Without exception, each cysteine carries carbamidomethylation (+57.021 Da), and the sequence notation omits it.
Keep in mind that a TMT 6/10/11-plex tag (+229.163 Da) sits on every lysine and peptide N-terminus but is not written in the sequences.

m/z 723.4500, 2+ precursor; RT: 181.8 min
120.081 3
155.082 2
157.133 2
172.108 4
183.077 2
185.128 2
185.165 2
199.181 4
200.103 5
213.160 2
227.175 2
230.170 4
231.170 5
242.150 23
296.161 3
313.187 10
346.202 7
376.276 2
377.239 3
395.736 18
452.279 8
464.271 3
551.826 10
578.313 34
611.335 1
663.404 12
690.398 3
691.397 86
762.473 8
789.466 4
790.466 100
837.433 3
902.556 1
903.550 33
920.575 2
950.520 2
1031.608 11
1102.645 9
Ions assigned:
mz,ion
231.170,y2
377.239,b1
464.271,b2
578.313,b3
691.397,b4
790.466,b5
903.550,b6
1031.608,b7
1102.645,b8
213.160,y2-H2O
663.404,a4
762.473,a5
157.133,internal AL-CO
172.108,internal QA-CO
185.128,internal AL
199.181,internal LL-CO
200.103,internal QA
227.175,internal LL
242.150,internal LQ
313.187,internal LQA
120.081,immonium F
230.170,tag ion
Best candidate: FSNLVLQALLV, 0.99
Modified residues: only the fixed ones | Formula: C66[13C]4H117N14[15N]O17 | Share of listed intensity explained: 84% | Backbone bonds with an ion: 9 of 10 | Source protein: Vesicle-fusing ATPase (NSF, P46459) | Species: Homo sapiens | Measured neutral mass: 1444.885 Da | Specificity: one end was not made by the enzyme | Stretches of unproven order: L10-V11

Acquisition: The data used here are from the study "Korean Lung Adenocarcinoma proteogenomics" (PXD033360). Derived from Homo sapiens. Enzyme used for proteolysis: trypsin. Instrument and fragmentation method: Q Exactive, HCD.